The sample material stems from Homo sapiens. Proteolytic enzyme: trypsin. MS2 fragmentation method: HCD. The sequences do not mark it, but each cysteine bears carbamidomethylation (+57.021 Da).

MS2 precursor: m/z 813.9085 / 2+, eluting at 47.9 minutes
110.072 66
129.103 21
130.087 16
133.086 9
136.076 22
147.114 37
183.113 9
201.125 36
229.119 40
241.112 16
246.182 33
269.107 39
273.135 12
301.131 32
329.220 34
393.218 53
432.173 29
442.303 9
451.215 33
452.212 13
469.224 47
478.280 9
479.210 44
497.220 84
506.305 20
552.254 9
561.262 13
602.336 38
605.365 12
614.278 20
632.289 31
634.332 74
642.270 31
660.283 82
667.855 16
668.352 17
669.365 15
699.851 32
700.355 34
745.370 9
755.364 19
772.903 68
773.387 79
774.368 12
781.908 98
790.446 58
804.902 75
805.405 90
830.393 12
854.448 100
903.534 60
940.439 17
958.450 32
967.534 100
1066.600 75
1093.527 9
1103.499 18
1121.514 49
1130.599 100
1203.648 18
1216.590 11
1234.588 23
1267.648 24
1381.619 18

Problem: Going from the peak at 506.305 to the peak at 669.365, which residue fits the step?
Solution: Delta = 163.060; match: tyrosine (Y) (residue mass 163.063).

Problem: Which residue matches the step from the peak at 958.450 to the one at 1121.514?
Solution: Gap: 163.064 | Match: tyrosine (Y) | Residue mass: 163.063

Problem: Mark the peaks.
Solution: {"110.072": "Imm-H", "129.103": "y1-H2O", "130.087": "y1-NH3", "136.076": "Imm-Y", "147.114": "y1", "201.125": "a2", "229.119": "b2", "241.112": "internal-MH-CO", "246.182": "y2", "269.107": "internal-MH", "273.135": "internal-HY-CO", "301.131": "internal-HY", "329.220": "y3-CH4SO", "393.218": "y3", "432.173": "internal-MHY", "442.303": "y4-CH4SO", "469.224": "a4", "479.210": "b4-H2O", "497.220": "b4", "506.305": "y4", "552.254": "b9-H2O²⁺", "561.262": "b9²⁺", "602.336": "y10-CH4SO²⁺", "605.365": "y5-CH4SO", "632.289": "a5", "634.332": "y10²⁺", "642.270": "b5-H2O", "660.283": "b5", "667.855": "y11-CH4SO²⁺", "668.352": "y11-CH4SO²⁺ iso1", "669.365": "y5", "699.851": "y11²⁺", "700.355": "y11²⁺ iso1", "755.364": "b6-H2O", "781.908": "precursor-CH4SO²⁺", "790.446": "y7-CH4SO", "804.902": "precursor-H2O²⁺", "805.405": "precursor-H2O²⁺ iso1", "830.393": "b7", "854.448": "y7", "903.534": "y8-CH4SO", "940.439": "b8-H2O", "958.450": "b8", "967.534": "y8", "1066.600": "y9-CH4SO", "1103.499": "b9-H2O", "1121.514": "b9", "1130.599": "y9", "1216.590": "b10-H2O", "1234.588": "b10", "1267.648": "y10"}

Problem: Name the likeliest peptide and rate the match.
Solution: EVMHYLGQYIM[Oxidation]VK
Confidence: 0.99

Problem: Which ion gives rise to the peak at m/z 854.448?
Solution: The signal at m/z 854.448 corresponds to y7, namely the last 7 residues (GQYIMVK), charge 1+.